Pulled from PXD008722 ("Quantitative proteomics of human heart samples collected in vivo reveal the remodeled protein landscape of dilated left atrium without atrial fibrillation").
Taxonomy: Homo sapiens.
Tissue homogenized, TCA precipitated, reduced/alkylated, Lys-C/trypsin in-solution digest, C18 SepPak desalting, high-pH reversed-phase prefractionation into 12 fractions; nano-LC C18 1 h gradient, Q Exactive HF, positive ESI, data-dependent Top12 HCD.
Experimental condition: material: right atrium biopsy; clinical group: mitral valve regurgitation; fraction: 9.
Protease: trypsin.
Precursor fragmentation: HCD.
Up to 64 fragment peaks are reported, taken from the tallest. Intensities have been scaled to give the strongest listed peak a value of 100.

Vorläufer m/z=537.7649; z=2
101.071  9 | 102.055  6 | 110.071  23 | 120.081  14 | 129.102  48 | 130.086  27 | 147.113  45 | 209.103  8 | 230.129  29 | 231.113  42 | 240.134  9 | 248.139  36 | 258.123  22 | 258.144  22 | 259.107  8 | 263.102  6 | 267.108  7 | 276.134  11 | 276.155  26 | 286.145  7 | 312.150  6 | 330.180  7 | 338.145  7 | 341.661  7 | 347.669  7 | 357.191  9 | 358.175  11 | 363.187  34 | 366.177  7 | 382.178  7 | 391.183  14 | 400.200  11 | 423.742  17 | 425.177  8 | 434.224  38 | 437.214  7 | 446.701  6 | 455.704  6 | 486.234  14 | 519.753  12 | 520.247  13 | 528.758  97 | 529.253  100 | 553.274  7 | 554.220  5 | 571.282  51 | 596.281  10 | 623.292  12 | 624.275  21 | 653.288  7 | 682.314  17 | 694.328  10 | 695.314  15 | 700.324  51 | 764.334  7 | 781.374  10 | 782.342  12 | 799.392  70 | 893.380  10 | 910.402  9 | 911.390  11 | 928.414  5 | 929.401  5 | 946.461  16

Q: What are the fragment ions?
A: 101.071 a1, 102.055 immonium E, 110.071 immonium H, 120.081 immonium F, 129.102 y1-H2O, 130.086 y1-NH3, 147.113 y1, 209.103 y4-NH3^2, 248.139 a2, 258.123 b2-H2O, 258.144 y2-H2O, 259.107 b2-NH3, 267.108 int EH, 276.134 b2, 276.155 y2, 286.145 y5^2, 312.150 b5-H2O^2, 338.145 int EHA, 341.661 y6-H2O^2, 347.669 b6-H2O^2, 357.191 b3-H2O, 358.175 b3-NH3, 363.187 y3, 366.177 int VEH, 391.183 b7-H2O^2, 400.200 y7^2, 425.177 int EHAS, 434.224 y4, 437.214 int VEHA, 455.704 b8-H2O^2, 486.234 b4-H2O, 528.758 prec-H2O^2, 529.253 prec-NH3^2, 553.274 y5-H2O, 571.282 y5, 623.292 b5-H2O, 624.275 b5-NH3, 682.314 y6-H2O, 694.328 b6-H2O, 695.314 b6-NH3, 700.324 y6, 782.342 b7-NH3, 799.392 y7, 910.402 b8-H2O, 911.390 b8-NH3, 928.414 b8, 946.461 y8

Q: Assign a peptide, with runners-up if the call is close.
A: QFVEHASEK [99%]

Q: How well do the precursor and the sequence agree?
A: +1.0 ppm, based on a calculated m/z of 537.7644.

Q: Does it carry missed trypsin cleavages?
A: None were missed.

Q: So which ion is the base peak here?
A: m/z 529.253 corresponds to prec-NH3^2, i.e. the whole peptide after loss of ammonia.

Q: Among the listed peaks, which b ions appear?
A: b2 and b8.